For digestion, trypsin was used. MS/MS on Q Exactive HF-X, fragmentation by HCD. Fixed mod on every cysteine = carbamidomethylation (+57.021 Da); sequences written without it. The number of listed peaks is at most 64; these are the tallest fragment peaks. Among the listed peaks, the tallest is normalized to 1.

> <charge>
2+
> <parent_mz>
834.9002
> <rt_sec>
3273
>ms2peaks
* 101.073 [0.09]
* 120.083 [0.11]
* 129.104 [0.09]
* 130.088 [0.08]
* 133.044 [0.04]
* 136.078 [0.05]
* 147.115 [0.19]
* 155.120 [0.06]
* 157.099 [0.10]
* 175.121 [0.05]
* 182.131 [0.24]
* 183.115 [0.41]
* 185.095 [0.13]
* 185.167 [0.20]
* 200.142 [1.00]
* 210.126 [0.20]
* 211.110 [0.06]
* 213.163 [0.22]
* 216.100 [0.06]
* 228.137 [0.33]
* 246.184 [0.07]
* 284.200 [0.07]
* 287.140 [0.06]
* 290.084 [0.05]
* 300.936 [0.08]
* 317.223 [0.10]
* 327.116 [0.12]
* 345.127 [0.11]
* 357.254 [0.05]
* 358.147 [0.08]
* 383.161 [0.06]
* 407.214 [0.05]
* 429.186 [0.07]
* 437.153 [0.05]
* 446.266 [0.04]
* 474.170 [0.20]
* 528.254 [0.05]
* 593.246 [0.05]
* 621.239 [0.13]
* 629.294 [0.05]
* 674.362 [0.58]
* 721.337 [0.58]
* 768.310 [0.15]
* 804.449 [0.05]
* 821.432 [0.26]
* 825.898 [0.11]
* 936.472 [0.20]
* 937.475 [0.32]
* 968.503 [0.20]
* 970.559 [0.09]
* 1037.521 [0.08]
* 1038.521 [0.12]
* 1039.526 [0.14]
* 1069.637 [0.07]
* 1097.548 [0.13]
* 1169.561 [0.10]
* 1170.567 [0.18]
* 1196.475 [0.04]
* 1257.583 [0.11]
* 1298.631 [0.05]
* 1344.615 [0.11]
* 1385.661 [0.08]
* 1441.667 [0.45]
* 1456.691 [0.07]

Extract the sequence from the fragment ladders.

Precursor: m/z 834.9002; charge: 2+; neutral mass: 1667.786 Da.

The y series goes from the C-terminus, and its starting value is water plus a proton (19.018):
y1 147.115: +128.097 = K
y2 246.184: +99.069 = V
y3 317.223: +71.039 = A
y4 446.266: +129.043 = E
y6 674.362: +228.096 = possibly D + L/I, or E + V, or M + P, or N + N (order not shown)
y7 821.432: +147.070 = F
y8 968.503: +147.071 = F
y9 1097.548: +129.045 = E
y10 1257.583: +160.035 = C(+57.02)
y11 1344.615: +87.032 = S
y12 1441.667: +97.052 = P
MH+ exceeds the last y ion by 227.13, corresponding to possibly A + R, or L/I + N, or Q + V (order not shown)

So far the sequence reads [227.13 Da]PSCEFF[228.096 Da]EAVK, with masses in place of the unread parts.

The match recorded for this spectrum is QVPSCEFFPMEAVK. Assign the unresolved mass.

The gap of 227.13 is QV, calculated 227.127.
The gap of 228.096 is PM, calculated 228.093.
Whole peptide: calculated 1667.769 Da, measured 1667.786.

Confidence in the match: secure, 99%
Peaks accounted for: y1 (147.115) | y2 (246.184) | y3 (317.223) | y4 (446.266) | y6 (674.362) | y7 (821.432) | y8 (968.503) | y9 (1097.548) | y10 (1257.583) | y10^2 (629.294) | y11 (1344.615) | y12 (1441.667) | y12^2 (721.337) | b2 (228.137) | y1-H2O (129.104) | y1-NH3 (130.088) | b2-H2O (210.126) | b2-NH3 (211.110) | a1 (101.073) | a2 (200.142) | precursor-H2O^2 (825.898) | internal-PS-CO (157.099) | internal-PS (185.095) | internal-CE (290.084) | internal-PSC-H2O (327.116) | internal-PSC (345.127) | internal-PME (358.147) | internal-PMEA (429.186) | internal-CEF (437.153) | internal-PSCE (474.170) | internal-PMEAV (528.254) | internal-PSCEF (621.239) | internal-PSCEFF (768.310) | immonium F (120.083) | immonium C(cam) (133.044)
Likely also present: LVASQMTPAVFDTMR (2+), giving y1 (175.121) | b2 (213.163) | b3 (284.200) | y3 (407.214) | y8 (936.472) | y9 (1037.521)